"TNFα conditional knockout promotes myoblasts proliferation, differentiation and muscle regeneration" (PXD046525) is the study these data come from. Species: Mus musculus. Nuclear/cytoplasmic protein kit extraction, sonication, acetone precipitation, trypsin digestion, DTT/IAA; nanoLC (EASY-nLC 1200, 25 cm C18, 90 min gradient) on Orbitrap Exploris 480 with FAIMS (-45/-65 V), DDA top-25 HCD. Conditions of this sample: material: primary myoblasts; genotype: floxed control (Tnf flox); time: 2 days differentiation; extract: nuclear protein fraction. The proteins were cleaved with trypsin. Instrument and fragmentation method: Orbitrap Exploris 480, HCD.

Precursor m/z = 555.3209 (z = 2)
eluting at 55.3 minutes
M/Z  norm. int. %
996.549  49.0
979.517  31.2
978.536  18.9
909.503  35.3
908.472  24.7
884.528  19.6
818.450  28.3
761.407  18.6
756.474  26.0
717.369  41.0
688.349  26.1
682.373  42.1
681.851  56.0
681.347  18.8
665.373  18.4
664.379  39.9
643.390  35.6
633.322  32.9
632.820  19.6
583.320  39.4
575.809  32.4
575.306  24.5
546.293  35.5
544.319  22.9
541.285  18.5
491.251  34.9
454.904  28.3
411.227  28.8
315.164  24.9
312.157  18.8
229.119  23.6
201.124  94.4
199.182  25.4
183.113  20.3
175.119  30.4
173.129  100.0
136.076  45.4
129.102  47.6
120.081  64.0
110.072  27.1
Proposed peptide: ISNIVHISNL
Confidence: very high, 99%
Modifications: none
Chemical formula: C49H84N14O15
Monoisotopic mass: 1108.6241 Da
Intensity explained: 36%
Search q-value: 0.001
Source protein: Apoptotic chromatin condensation inducer in the nucleus (Acin1, Q9JIX8)
Organism: Mus musculus
Neutral mass: 1108.627 Da
Peak annotations: y5+ at 583.320 | y9+ at 996.549 | b2+ at 201.124 | b3+ at 315.164 | b6+ at 664.379 | b9+ at 978.536 | y2-NH3+ at 229.119 | y9-NH3+ at 979.517 | b2-H2O+ at 183.113 | b4-NH3+ at 411.227 | a2+ at 173.129 | Imm-H at 110.072